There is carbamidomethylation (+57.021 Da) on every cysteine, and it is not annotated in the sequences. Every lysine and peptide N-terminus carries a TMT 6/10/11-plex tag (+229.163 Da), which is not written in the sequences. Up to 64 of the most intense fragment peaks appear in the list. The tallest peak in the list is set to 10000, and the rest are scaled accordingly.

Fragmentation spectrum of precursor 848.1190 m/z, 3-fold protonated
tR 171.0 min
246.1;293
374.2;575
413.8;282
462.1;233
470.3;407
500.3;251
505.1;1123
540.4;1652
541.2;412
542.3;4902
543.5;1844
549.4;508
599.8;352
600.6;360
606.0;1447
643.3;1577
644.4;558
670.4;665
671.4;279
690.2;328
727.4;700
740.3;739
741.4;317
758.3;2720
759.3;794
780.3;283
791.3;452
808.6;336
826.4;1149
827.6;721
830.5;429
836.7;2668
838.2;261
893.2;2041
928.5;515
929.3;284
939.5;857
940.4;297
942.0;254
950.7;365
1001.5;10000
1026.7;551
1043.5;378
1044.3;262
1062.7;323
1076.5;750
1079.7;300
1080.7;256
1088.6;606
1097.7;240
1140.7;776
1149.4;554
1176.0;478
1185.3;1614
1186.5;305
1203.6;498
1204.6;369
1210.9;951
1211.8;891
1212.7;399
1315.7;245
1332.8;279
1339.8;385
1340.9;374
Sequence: VAVDLVLSAIECDGIDTPAQAR (confidence 99%)
PTMs: only the fixed ones
Elemental formula: C106[13C]4H185N28[15N]O37S
Precursor mass error: +1.6 ppm
Cleavages seen: 15 of 21
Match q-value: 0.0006
Precursor neutral mass: 2541.335 Da
Interpreted peaks:
- 246.1: y2
- 374.2: y3
- 542.3: y5
- 606.0: b10^2
- 643.3: y6
- 644.4: y6 iso1
- 670.4: b11^2
- 727.4: b5
- 740.3: y7-H2O
- 741.4: y7-H2O iso1
- 758.3: y7
- 759.3: y7 iso1
- 826.4: b6
- 827.6: b6 iso1
- 836.7: b14^2
- 893.2: b15^2
- 928.5: y9
- 929.3: y9 iso1
- 939.5: b7
- 940.4: b7 iso1
- 1001.5: b17^2
- 1026.7: b8
- 1043.5: y10
- 1044.3: y10 iso1
- 1079.7: b9-H2O
- 1080.7: b9-H2O iso1
- 1097.7: b9
- 1203.6: y11
- 1204.6: y11 iso1
- 1210.9: b10
- 1211.8: b10 iso1
- 1339.8: b11
- 1340.9: b11 iso1

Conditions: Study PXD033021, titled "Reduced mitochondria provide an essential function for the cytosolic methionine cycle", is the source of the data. Sample from Paratrimastix pyriformis. Recorded for this sample: material: cells; tmt channels: differential centrifugation subcellular fractions (LOPIT). Peptides were produced with trypsin as the protease. Fragmentation was carried out by CID, with Orbitrap Fusion as the instrument. MS2 resolution: low (0.5 m/z tolerance).